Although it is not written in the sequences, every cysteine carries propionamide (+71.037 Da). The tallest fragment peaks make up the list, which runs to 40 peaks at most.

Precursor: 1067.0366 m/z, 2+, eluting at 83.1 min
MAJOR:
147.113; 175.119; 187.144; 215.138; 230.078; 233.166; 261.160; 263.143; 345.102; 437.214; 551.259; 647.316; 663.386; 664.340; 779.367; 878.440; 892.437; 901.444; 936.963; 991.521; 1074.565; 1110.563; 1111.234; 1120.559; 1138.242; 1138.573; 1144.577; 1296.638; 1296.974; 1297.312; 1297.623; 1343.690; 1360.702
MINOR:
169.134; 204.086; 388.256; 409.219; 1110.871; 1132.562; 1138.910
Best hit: FIAPTDQGTQTDTLQQLQK, 0.75
Matched peaks: 147.113 (y1) | 233.166 (a2) | 261.160 (b2) | 388.256 (y3) | 892.437 (y16-H2O²⁺) | 901.444 (y16²⁺) | 936.963 (y17²⁺) | 1074.565 (y9) | 1343.690 (y12-NH3) | 1360.702 (y12)

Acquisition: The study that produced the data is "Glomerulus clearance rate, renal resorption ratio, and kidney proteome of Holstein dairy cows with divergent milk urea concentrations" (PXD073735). Taxon: Bos taurus. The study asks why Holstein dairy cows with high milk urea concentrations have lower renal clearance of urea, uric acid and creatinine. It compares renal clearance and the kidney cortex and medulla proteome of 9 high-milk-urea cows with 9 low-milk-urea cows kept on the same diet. Digest: trypsin. The data come from Q Exactive HF.